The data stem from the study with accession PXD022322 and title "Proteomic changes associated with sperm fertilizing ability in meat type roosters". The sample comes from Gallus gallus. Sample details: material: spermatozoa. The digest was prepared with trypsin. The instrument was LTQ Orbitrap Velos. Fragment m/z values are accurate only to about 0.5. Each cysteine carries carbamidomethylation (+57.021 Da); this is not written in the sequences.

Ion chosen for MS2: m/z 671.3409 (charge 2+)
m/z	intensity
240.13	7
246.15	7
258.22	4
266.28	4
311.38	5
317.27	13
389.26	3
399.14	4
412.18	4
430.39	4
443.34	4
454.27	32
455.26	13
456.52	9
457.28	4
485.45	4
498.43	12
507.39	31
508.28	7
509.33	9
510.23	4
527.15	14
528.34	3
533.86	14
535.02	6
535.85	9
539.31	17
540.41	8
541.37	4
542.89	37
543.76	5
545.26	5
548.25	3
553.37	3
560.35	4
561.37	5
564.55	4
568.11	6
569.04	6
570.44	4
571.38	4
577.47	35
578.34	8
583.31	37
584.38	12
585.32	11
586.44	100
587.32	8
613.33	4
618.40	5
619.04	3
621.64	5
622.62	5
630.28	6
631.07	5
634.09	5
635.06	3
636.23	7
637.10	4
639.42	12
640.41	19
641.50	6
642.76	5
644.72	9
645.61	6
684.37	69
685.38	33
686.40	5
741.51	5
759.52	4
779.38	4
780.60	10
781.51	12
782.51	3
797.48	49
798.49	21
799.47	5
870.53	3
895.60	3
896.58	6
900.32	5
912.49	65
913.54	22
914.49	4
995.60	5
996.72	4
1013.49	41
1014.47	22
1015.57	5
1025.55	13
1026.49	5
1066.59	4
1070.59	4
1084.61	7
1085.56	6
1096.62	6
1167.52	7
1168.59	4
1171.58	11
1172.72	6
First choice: GLSATDLTEHAAR (confidence 99%)
Modified residues: none | Matched intensity: 70% | Cleavages seen: 11 of 12 | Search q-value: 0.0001 | Neutral mass: 1340.667 Da | Residues the ladder does not order: G1-L2
Annotation: y11^2+ = 586.44, y6 = 684.37, y8 = 912.49, y7 = 797.48, y9 = 1013.49, y5 = 583.31, y10^2+ = 542.89, y11-H2O^2+ = 577.47, y6 isotope = 685.38, y4 = 454.27, y9^2+ = 507.39, y8 isotope = 913.54, y9 isotope = 1014.47, y7 isotope = 798.49, b7-H2O = 640.41, y10-H2O^2+ = 533.86, b10 = 1025.55, y3 = 317.27, y4 isotope = 455.26, y5 isotope = 584.38, y9-H2O^2+ = 498.43, y11 = 1171.58, y10 = 1084.61, b12 = 1167.52, b3-H2O = 240.13, y2 = 246.15, y10 isotope = 1085.56, y11 isotope = 1172.72, b7-H2O isotope = 641.50, b11 = 1096.62, b6 = 545.26, y9-H2O = 995.60, b10 isotope = 1026.49, b8 = 759.52, b5 = 430.39, y9-H2O isotope = 996.72, b5-H2O = 412.18, b12 isotope = 1168.59, b3 = 258.22, y10-H2O = 1066.59, b9-H2O = 870.53